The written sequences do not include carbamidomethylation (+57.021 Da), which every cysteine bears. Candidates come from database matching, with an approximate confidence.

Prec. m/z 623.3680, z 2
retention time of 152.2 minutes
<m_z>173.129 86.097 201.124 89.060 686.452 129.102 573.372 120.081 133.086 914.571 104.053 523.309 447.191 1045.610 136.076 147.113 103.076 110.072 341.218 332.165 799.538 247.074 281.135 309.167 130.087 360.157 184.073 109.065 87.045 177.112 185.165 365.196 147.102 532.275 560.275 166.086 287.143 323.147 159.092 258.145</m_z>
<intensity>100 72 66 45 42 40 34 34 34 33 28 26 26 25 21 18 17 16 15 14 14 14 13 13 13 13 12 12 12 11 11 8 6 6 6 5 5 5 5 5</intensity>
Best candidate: SLMDIIGKLQK, high, 99%
Mods: none | Formula: C55H100N14O16S | Calculated monoisotopic mass: 1244.7162 Da | Precursor mass error: +4.2 ppm | Backbone bonds with an ion: 6 of 10 | From protein: Unconventional myosin-XVI (MYO16, Q9Y6X6) | Location: 1023-1033 | Neutral mass: 1244.721 Da | Order taken from the database: S1-L2, G7-Q10
Ions assigned:
86.097: Imm-L/I
104.053: Imm-M
129.102: y1-H2O
130.087: y1-NH3
147.113: y1
173.129: a2
201.124: b2
247.074: int MD
258.145: y2-NH3
332.165: b3
360.157: int LMD
447.191: b4
523.309: y9^2
560.275: b5
573.372: y5
686.452: y6
799.538: y7
914.571: y8
1045.610: y9

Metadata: The sample analysed here came from Homo sapiens. Recorded for this sample: material: glioblastoma cell line cells. Fragmentation used: HCD.